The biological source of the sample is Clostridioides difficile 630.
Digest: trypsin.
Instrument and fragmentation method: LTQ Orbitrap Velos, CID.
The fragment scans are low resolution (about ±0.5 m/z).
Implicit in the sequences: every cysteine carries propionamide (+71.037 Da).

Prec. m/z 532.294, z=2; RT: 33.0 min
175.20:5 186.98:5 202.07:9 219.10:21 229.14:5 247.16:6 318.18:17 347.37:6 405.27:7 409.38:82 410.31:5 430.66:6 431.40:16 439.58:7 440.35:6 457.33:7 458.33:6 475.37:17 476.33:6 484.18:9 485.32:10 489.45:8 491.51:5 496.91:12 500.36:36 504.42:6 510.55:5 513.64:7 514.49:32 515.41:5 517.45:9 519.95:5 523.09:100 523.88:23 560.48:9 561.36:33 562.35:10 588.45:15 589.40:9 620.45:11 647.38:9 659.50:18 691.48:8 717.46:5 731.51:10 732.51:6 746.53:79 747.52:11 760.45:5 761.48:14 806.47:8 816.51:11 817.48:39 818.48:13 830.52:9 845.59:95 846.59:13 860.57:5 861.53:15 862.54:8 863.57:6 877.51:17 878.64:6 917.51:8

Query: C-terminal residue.
That is lysine (K).

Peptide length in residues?
10 residues.

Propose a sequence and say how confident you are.
AM[+15.9949]VSAIQLSK
Confidence in the match: 0.99

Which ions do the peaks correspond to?
mz,ion
219.10,b2
318.18,b3
347.37,y3
405.27,b4
457.33,y4-H2O
475.37,y4
476.33,b5
496.91,y9++
523.09,parent-H2O++
588.45,y5
659.50,y6
717.46,b7
746.53,y7
747.52,y7 13C
830.52,b8
845.59,y8
846.59,y8 13C
917.51,b9

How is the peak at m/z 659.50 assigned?
The annotation at m/z 659.50 is y6, which stands for the last 6 residues (AIQLSK), charge 1+.